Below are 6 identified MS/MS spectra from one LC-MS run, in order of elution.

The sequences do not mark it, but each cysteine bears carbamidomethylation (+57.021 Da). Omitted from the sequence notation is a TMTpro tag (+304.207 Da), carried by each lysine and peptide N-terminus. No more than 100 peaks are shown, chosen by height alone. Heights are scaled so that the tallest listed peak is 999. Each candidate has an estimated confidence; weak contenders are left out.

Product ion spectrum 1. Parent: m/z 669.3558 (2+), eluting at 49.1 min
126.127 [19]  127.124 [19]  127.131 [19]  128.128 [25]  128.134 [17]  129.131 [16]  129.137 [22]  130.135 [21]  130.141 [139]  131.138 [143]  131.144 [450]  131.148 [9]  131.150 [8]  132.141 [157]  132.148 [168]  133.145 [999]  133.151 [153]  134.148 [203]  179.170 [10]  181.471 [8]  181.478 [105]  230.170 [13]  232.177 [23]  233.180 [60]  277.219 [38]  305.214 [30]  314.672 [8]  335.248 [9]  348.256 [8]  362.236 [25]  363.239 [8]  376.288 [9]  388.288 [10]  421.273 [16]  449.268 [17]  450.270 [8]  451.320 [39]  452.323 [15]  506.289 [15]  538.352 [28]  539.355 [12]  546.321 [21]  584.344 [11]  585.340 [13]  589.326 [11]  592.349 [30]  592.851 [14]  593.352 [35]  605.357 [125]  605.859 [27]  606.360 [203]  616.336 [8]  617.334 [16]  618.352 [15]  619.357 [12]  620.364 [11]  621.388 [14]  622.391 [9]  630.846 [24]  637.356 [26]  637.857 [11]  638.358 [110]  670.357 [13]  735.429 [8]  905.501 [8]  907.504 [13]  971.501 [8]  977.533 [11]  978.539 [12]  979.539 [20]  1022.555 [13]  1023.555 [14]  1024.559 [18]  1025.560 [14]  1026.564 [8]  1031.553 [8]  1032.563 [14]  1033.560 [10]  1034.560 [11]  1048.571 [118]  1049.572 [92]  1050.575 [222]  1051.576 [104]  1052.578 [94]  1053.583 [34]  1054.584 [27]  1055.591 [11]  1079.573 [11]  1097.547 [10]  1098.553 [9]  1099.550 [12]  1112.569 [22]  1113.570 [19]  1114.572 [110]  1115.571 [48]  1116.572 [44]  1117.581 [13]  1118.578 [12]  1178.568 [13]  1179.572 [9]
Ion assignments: 451.320 (y1) | 538.352 (y2) | 362.236 (b1) | 449.268 (b2) | 506.289 (b3) | 621.388 (y3-CH4SO) | 589.326 (b4-CH4SO) | 421.273 (a2) | 637.356 (precursor-CH4SO++) | 305.214 (intact tag) | 126.127 (reporter) | 127.124 (reporter) | 127.131 (reporter) | 128.128 (reporter) | 128.134 (reporter) | 129.131 (reporter) | 129.137 (reporter) | 130.135 (reporter) | 130.141 (reporter) | 131.138 (reporter) | 131.144 (reporter) | 131.148 (reporter) | 131.150 (reporter) | 132.141 (reporter) | 132.148 (reporter) | 133.145 (reporter) | 133.151 (reporter) | 134.148 (reporter) | 363.239 (b1 13C) | 450.270 (b2 13C) | 452.323 (y1 13C) | 539.355 (y2 13C) | 622.391 (y3-CH4SO 13C) | 637.857 (precursor-CH4SO++ 13C)
Call: GSGM[+15.9949]M[+15.9949]SK - 90%
Modifications: oxidation on M4 and oxidation on M5; Theoretical neutral mass: 1336.6976 Da

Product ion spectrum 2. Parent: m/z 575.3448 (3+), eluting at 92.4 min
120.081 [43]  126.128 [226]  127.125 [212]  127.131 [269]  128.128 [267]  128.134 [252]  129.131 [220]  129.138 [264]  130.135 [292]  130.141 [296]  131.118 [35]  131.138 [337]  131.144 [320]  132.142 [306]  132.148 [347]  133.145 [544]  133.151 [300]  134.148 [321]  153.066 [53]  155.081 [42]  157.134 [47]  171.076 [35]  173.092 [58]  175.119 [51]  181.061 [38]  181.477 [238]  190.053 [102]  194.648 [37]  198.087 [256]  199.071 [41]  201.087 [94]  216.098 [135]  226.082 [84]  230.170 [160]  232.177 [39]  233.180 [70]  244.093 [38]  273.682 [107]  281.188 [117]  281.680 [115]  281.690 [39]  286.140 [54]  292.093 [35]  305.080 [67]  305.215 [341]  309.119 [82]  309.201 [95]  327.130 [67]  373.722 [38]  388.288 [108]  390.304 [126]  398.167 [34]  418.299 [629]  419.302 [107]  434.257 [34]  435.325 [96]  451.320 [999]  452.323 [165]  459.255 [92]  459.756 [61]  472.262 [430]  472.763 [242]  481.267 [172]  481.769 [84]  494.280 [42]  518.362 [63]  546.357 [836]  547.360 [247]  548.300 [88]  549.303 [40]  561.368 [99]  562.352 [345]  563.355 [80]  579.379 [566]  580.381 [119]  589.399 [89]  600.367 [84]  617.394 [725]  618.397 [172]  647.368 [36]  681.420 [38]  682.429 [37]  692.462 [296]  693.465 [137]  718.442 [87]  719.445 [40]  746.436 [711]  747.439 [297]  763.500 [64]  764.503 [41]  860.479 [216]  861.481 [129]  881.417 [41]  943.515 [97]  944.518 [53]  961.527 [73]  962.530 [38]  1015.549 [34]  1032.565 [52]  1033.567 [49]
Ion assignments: 451.320 (y1) | 579.379 (y2) | 692.462 (y3) | 763.500 (y4) | 418.299 (b1) | 546.357 (b2) | 617.394 (b3) | 746.436 (b4) | 860.479 (b5) | 961.527 (b6) | 1032.565 (b7) | 561.368 (y2-H2O) | 562.352 (y2-NH3) | 281.680 (y2-NH3++) | 600.367 (b3-NH3) | 943.515 (b6-H2O) | 390.304 (a1) | 518.362 (a2) | 589.399 (a3) | 718.442 (a4) | 155.081 (int TA-H2O) | 173.092 (int TA) | 198.087 (int NT-H2O) | 201.087 (int AE) | 216.098 (int NT) | 226.082 (int EN-H2O) | 244.093 (int EN) | 305.215 (intact tag) | 126.128 (reporter) | 127.125 (reporter) | 127.131 (reporter) | 128.128 (reporter) | 128.134 (reporter) | 129.131 (reporter) | 129.138 (reporter) | 130.135 (reporter) | 130.141 (reporter) | 131.138 (reporter) | 131.144 (reporter) | 132.142 (reporter) | 132.148 (reporter) | 133.145 (reporter) | 133.151 (reporter) | 134.148 (reporter) | 419.302 (b1 13C) | 452.323 (y1 13C) | 547.360 (b2 13C) | 563.355 (y2-NH3 13C) | 580.381 (y2 13C) | 618.397 (b3 13C) | 693.465 (y3 13C) | 719.445 (a4 13C) | 747.439 (b4 13C) | 764.503 (y4 13C) | 861.481 (b5 13C) | 944.518 (b6-H2O 13C) | 962.530 (b6 13C) | 1033.567 (b7 13C)
Call: LQAENTALQK - 99%
Modifications: only the fixed ones; Theoretical neutral mass: 1723.0125 Da

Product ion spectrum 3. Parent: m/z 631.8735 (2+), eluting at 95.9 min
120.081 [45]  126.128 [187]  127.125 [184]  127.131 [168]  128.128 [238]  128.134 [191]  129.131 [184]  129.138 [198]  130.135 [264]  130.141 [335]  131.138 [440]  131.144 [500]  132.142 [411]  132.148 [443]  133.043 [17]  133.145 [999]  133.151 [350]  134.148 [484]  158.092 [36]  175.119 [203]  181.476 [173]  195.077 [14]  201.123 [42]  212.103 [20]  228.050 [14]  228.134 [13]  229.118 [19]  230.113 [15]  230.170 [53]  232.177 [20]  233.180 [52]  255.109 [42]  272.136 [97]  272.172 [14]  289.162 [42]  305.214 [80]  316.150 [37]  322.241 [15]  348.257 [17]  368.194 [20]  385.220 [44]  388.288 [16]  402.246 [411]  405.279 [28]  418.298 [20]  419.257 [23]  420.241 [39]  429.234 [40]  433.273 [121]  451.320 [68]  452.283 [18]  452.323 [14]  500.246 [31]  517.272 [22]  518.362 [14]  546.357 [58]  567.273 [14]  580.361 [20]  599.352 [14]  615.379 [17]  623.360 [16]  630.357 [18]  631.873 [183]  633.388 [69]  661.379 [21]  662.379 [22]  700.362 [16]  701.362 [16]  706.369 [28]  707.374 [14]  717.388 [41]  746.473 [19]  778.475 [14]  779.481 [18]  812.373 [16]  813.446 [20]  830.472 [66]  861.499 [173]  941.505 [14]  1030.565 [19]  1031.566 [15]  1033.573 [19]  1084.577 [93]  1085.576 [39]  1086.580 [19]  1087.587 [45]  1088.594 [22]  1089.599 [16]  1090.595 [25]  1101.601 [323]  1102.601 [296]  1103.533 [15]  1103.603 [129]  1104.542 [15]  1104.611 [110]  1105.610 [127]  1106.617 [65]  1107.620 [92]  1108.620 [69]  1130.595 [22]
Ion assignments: 175.119 (y1) | 289.162 (y2) | 402.246 (y3) | 517.272 (y4) | 717.388 (y6) | 830.472 (y7) | 433.273 (b1) | 546.357 (b2) | 746.473 (b4) | 861.499 (b5) | 158.092 (y1-NH3) | 272.136 (y2-NH3) | 385.220 (y3-NH3) | 500.246 (y4-NH3) | 700.362 (y6-NH3) | 813.446 (y7-NH3) | 615.379 (b3-H2O) | 405.279 (a1) | 518.362 (a2) | 623.360 (precursor-NH3++) | 631.873 (precursor++) | 201.123 (int LS) | 228.134 (int IN) | 229.118 (int LD) | 316.150 (int SLD) | 429.234 (int LSLD) | 305.214 (intact tag) | 126.128 (reporter) | 127.125 (reporter) | 127.131 (reporter) | 128.128 (reporter) | 128.134 (reporter) | 129.131 (reporter) | 129.138 (reporter) | 130.135 (reporter) | 130.141 (reporter) | 131.138 (reporter) | 131.144 (reporter) | 132.142 (reporter) | 132.148 (reporter) | 133.145 (reporter) | 133.151 (reporter) | 134.148 (reporter)
Call: QLSLDINR - 99%
Modifications: only the fixed ones; Theoretical neutral mass: 1261.7315 Da

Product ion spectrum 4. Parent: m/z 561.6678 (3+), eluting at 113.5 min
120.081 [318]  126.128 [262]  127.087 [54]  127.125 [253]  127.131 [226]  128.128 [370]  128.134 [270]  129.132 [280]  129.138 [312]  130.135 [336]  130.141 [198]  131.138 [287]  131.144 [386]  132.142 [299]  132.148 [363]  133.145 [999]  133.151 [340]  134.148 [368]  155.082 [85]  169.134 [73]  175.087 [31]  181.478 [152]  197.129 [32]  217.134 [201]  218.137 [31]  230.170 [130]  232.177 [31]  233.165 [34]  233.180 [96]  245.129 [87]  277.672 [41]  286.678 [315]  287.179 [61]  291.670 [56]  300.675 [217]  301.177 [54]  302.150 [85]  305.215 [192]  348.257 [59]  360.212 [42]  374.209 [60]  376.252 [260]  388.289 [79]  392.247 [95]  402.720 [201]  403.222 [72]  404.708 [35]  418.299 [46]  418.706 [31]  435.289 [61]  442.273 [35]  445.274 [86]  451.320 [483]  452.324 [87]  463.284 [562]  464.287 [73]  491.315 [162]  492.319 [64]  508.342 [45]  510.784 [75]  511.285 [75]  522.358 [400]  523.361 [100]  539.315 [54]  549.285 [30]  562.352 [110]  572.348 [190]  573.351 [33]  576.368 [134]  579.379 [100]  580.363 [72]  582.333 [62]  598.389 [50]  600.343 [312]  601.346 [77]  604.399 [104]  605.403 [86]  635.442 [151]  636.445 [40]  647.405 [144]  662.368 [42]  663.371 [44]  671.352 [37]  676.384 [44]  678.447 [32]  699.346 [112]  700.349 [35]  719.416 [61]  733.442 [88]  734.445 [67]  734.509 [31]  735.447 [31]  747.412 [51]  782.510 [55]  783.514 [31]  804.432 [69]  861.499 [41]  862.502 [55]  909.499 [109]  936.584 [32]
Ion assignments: 451.320 (y1) | 522.358 (y2) | 635.442 (y3) | 782.510 (y4) | 936.584 (y6) | 376.252 (b1) | 463.284 (b2) | 600.343 (b3) | 300.675 (b3++) | 747.412 (b4) | 374.209 (b4++) | 804.432 (b5) | 402.720 (b5++) | 445.274 (b2-H2O) | 582.333 (b3-H2O) | 291.670 (b3-H2O++) | 348.257 (a1) | 435.289 (a2) | 572.348 (a3) | 719.416 (a4) | 127.087 (int GP-CO) | 155.082 (int GP) | 217.134 (int PF-CO) | 245.129 (int PF) | 302.150 (int FGP) | 120.081 (imm(F)) | 305.215 (intact tag) | 126.128 (reporter) | 127.125 (reporter) | 127.131 (reporter) | 128.128 (reporter) | 128.134 (reporter) | 129.132 (reporter) | 129.138 (reporter) | 130.135 (reporter) | 130.141 (reporter) | 131.138 (reporter) | 131.144 (reporter) | 132.142 (reporter) | 132.148 (reporter) | 133.145 (reporter) | 133.151 (reporter) | 134.148 (reporter) | 218.137 (int PF-CO 13C) | 301.177 (b3++ 13C) | 403.222 (b5++ 13C) | 452.324 (y1 13C) | 464.287 (b2 13C) | 523.361 (y2 13C) | 573.351 (a3 13C) | 601.346 (b3 13C) | 636.445 (y3 13C) | 783.514 (y4 13C)
Call: ASHFGPFIAK - 99%
Modifications: only the fixed ones; Theoretical neutral mass: 1681.9801 Da

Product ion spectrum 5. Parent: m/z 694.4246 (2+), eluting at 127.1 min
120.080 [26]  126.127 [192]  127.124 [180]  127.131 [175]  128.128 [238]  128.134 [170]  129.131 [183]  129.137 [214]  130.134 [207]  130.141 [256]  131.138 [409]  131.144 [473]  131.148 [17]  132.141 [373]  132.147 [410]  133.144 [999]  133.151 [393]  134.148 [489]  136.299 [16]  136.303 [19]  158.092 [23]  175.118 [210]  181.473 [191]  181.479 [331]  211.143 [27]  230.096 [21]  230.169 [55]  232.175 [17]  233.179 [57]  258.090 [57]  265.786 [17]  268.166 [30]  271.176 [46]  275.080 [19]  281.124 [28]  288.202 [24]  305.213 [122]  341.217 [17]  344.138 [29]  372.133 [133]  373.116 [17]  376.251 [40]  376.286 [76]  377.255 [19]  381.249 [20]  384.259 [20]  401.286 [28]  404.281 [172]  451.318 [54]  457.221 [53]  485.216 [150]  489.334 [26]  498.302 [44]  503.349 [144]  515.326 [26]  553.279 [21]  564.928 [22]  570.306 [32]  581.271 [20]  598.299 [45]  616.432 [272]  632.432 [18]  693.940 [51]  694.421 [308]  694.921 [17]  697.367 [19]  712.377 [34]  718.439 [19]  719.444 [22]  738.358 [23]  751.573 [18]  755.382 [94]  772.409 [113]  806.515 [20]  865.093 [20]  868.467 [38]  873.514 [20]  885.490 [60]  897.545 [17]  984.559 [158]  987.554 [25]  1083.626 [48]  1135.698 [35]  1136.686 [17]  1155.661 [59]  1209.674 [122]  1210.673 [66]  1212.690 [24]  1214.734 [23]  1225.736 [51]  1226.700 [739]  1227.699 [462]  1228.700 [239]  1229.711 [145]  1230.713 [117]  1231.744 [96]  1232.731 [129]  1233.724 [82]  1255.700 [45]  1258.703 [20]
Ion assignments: 175.118 (y1) | 288.202 (y2) | 401.286 (y3) | 515.326 (y4) | 772.409 (y6) | 885.490 (y7) | 984.559 (y8) | 404.281 (b1) | 503.349 (b2) | 616.432 (b3) | 873.514 (b5) | 987.554 (b6) | 158.092 (y1-NH3) | 271.176 (y2-NH3) | 384.259 (y3-NH3) | 498.302 (y4-NH3) | 755.382 (y6-NH3) | 868.467 (y7-NH3) | 1083.626 (b7-NH3) | 376.286 (a1) | 694.421 (precursor++) | 341.217 (int NLL) | 372.133 (int PCN) | 485.216 (int LPCN) | 598.299 (int PCNLL) | 305.213 (intact tag) | 126.127 (reporter) | 127.124 (reporter) | 127.131 (reporter) | 128.128 (reporter) | 128.134 (reporter) | 129.131 (reporter) | 129.137 (reporter) | 130.134 (reporter) | 130.141 (reporter) | 131.138 (reporter) | 131.144 (reporter) | 131.148 (reporter) | 132.141 (reporter) | 132.147 (reporter) | 133.144 (reporter) | 133.151 (reporter) | 134.148 (reporter) | 694.921 (precursor++ 13C)
Call: VVLPCNLLR - 99%
Modifications: only the fixed ones; Theoretical neutral mass: 1386.8342 Da

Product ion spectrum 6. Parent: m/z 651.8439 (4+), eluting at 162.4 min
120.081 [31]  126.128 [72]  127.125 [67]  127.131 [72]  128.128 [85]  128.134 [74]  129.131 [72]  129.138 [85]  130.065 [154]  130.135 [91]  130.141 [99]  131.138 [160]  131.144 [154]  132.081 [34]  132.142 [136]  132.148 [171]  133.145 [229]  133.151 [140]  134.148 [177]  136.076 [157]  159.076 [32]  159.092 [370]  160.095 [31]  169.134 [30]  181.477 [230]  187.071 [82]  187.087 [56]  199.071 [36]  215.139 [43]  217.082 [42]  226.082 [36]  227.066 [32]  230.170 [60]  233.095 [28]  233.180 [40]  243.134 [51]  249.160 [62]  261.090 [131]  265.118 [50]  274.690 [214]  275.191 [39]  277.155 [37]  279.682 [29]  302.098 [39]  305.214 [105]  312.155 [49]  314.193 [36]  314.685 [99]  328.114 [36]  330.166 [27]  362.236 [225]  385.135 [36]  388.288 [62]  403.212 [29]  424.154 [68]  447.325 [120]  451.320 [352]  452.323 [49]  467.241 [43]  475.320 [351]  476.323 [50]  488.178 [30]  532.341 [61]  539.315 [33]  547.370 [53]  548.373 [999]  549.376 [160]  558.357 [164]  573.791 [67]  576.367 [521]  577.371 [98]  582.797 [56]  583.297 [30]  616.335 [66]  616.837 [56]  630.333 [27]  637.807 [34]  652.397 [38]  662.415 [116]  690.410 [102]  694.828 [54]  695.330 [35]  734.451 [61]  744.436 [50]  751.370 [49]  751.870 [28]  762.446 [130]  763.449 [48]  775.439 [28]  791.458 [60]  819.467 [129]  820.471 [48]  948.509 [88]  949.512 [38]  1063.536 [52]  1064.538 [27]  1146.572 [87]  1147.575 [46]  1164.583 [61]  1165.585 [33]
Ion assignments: 451.320 (y1) | 548.373 (y2) | 274.690 (y2++) | 662.415 (y3) | 791.458 (y4) | 362.236 (b1) | 475.320 (b2) | 576.367 (b3) | 762.446 (b4) | 819.467 (b5) | 948.509 (b6) | 1063.536 (b7) | 1164.583 (b8) | 558.357 (b3-H2O) | 744.436 (b4-H2O) | 1146.572 (b8-H2O) | 447.325 (a2) | 734.451 (a4) | 159.076 (int GE-CO) | 187.071 (int GE) | 199.071 (int DT-H2O) | 215.139 (int IT) | 217.082 (int DT) | 233.095 (int ME-CO) | 243.134 (int LE) | 249.160 (int YL-CO) | 261.090 (int ME) | 277.155 (int YL) | 302.098 (int GED) | 312.155 (int DTL-H2O) | 330.166 (int DTL) | 424.154 (int MEY) | 488.178 (int WGED) | 136.076 (imm(Y)) | 159.092 (imm(W)) | 305.214 (intact tag) | 126.128 (reporter) | 127.125 (reporter) | 127.131 (reporter) | 128.128 (reporter) | 128.134 (reporter) | 129.131 (reporter) | 129.138 (reporter) | 130.135 (reporter) | 130.141 (reporter) | 131.138 (reporter) | 131.144 (reporter) | 132.142 (reporter) | 132.148 (reporter) | 133.145 (reporter) | 133.151 (reporter) | 134.148 (reporter) | 160.095 (imm(W) 13C) | 275.191 (y2++ 13C) | 452.323 (y1 13C) | 476.323 (b2 13C) | 549.376 (y2 13C) | 577.371 (b3 13C) | 763.449 (b4 13C) | 820.471 (b5 13C) | 949.512 (b6 13C) | 1064.538 (b7 13C) | 1147.575 (b8-H2O 13C) | 1165.585 (b8 13C)
Call: GITWGEDTLMEYLENPK - 99%
Modifications: only the fixed ones; Theoretical neutral mass: 2603.3438 Da

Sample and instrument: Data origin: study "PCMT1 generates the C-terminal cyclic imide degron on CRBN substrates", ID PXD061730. Organisms in this study: Homo sapiens and Mus musculus. Sample conditions: run type: fraction series; material: hippocampus; tmt channels: wild type and Crbn knockout mice (4 each); fraction: 10. Peptides were generated by digestion with trypsin. Note that the data were acquired on Orbitrap Eclipse with HCD fragmentation.